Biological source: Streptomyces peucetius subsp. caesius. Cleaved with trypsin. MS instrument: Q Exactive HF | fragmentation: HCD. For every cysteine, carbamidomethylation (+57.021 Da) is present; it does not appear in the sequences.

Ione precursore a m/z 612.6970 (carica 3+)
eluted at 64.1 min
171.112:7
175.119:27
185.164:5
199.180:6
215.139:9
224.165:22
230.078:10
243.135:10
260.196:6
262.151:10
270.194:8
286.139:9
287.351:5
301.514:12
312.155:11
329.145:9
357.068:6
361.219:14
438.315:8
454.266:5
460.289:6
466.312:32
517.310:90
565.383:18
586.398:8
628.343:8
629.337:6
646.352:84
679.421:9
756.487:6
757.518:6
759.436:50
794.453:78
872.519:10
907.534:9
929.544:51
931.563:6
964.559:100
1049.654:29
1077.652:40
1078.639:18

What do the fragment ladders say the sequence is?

A precursor at m/z 612.6970 with charge 3+ means a neutral mass of 1835.069 Da.

y series, reading in from the C-terminus, initial value water plus a proton (19.018):
y1 175.119: +156.101 = R
y2 262.151: +87.032 = S
y3 361.219: +99.068 = V
y4 460.289: +99.070 = V
y5 517.310: +57.021 = G
y6 646.352: +129.042 = E
y7 759.436: +113.084 = L/I
y8 872.519: +113.083 = L/I
y9 929.544: +57.025 = G
What is left from the last y ion to MH+: 906.53 = a gap (residues unknown)

b-ion series, N-terminus onward, starting at 1.007 (a proton):
b2 270.194: +269.187 = maybe L/I + R; order not shown
b4 466.312: +196.118 = maybe P + V; order not shown
b5 565.383: +99.071 = V
b6 679.421: +114.038 = N
b7 794.453: +115.032 = D
b8 907.534: +113.081 = L/I
b9 964.559: +57.025 = G
b10 1077.652: +113.093 = L/I

These singly charged ions give only part of the sequence: <269.187><196.118>VNDLGLLEGVVSR. Any L could be I.

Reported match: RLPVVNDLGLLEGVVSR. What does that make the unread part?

Gap 269.187 -> RL (269.185)
Gap 196.118 -> PV (196.121)
Peptide mass: 1835.063 Da (calculated).

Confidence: near certain
Assigned peaks:
int(LG)	171.11
y1	175.12
int(LE-CO)	215.14
int(ND)	230.08
int(LE)	243.14
y2	262.15
b2	270.19
int(DLG)	286.14
int(VND)	329.15
y3	361.22
b8++	454.27
y4	460.29
b4	466.31
y5	517.31
b5	565.38
y6-H2O	628.34
y6	646.35
b6	679.42
y7	759.44
b7	794.45
y8	872.52
b8	907.53
y9	929.54
b9	964.56
a10	1049.65
b10	1077.65